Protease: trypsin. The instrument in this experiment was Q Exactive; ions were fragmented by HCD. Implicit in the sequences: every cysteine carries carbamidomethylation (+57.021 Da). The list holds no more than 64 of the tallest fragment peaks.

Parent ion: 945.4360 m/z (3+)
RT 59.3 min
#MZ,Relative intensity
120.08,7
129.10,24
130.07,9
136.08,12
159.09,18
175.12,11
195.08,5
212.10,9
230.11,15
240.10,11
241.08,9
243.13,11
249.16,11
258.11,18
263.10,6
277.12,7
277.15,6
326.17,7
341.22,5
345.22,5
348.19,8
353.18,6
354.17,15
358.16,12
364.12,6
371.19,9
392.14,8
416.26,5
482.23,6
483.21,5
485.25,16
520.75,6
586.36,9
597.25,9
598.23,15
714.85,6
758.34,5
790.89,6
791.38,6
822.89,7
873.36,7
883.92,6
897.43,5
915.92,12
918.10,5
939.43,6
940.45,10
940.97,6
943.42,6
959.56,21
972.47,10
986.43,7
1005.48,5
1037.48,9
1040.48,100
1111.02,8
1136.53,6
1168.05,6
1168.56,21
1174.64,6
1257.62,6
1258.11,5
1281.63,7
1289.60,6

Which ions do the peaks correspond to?
1040.48: y9; 1168.56: y10; 258.11: b2; 159.09: immonium W; 485.25: y3; 598.23: b5-NH3; 354.17: b3-NH3; 230.11: a2; 358.16: int LED; 915.92: y15(2+); 136.08: immonium Y; 243.13: y3(2+); 175.12: y1; 240.10: b2-H2O; 972.47: y16(2+); 597.25: b5-H2O; 371.19: b3; 241.08: b2-NH3; 392.14: int EDF; 120.08: immonium F; 277.12: int FE; 822.89: y14(2+); 1281.63: y11; 873.36: b7-H2O; 986.43: b8-H2O; 482.23: b4-H2O; 883.92: y15-CH4SO(2+); 939.43: precursor-H2O(3+); 520.75: y9(2+); 714.85: y12(2+); 943.42: y8; 353.18: b3-H2O; 263.10: int DF; 364.12: int TDM(ox); 1168.05: y19(2+); 758.34: y6; 483.21: b4-NH3

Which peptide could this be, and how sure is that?
QELEDFELWTDM(ox)LKPGQGTDFYR (prob. 0.99)

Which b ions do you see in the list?
b2 and b3.

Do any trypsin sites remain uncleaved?
There are none.

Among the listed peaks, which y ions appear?
y1, y3, y6, y8, y9, y10, y11, y12, y14, y15, y16 and y19.

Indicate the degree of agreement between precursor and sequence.
The calculated m/z equals 945.4374; accordingly, the error equals -1.5 ppm.